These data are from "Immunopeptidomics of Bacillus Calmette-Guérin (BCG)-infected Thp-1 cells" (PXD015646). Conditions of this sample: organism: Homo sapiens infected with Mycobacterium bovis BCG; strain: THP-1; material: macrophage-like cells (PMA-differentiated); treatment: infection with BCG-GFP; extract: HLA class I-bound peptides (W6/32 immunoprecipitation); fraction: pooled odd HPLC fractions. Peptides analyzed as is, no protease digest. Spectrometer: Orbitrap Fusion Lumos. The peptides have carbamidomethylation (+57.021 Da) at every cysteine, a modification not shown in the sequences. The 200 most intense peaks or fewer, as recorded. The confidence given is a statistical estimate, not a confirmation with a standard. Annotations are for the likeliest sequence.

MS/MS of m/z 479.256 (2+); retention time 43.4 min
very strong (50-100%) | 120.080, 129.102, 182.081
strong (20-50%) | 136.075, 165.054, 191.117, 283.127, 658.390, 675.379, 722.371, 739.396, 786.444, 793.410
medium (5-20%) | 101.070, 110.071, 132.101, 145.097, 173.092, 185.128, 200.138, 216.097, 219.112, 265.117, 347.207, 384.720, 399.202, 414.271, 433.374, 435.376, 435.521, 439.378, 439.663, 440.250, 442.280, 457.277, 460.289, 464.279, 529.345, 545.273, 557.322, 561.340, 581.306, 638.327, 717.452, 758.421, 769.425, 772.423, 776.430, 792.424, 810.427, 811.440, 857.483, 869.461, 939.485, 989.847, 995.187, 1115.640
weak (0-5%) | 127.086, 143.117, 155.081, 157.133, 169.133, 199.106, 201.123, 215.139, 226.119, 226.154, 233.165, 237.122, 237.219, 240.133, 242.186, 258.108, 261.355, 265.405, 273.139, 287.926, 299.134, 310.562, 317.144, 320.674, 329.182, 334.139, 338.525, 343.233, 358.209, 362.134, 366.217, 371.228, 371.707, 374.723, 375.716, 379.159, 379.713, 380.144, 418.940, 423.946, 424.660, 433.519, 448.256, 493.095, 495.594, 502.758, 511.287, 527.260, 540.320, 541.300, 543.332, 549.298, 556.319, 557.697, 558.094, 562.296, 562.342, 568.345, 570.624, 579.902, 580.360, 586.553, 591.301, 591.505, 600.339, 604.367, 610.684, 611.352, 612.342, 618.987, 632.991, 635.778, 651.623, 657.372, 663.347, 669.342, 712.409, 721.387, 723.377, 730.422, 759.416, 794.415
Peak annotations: 120.08 (immonium F); 136.08 (immonium Y); 182.08 (y1); 191.12 (a2); 200.14 (AK internal); 215.14 (LT internal); 216.10 (TN internal); 219.11 (b2); 242.19 (KL internal); 265.12 (y2-18); 283.13 (y2); 299.13 (TNT-18 internal); 317.14 (TNT internal); 329.18 (LTN internal); 343.23 (KLT internal); 347.21 (b3); 379.16 (y3-18); 379.71 (b7-18^2+); 380.14 (y3-17); 414.27 (AKLT internal); 442.28 (b4-18); 457.28 (KLTN internal); 460.29 (b4); 543.33 (b5-18); 561.34 (b5); 562.34 (b5 M+1); 657.37 (b6-18); 675.38 (b6); 721.39 (y6-18); 722.37 (y6-17); 723.38 (y6-17 M+1); 739.40 (y6); 758.42 (b7-18); 776.43 (b7); 792.42 (y7-18); 793.41 (y7-17); 794.42 (y7-17 M+1); 810.43 (y7)
Rank 1: FAKLTNTY
Confidence: 0.99
Not ruled out: nothing close
Mods: none
Monoisotopic mass: 956.4967 Da
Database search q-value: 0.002
From protein: Eukaryotic translation initiation factor 6 (EIF6, P56537)
Protein positions: 16-23
Precursor neutral mass: 956.497 Da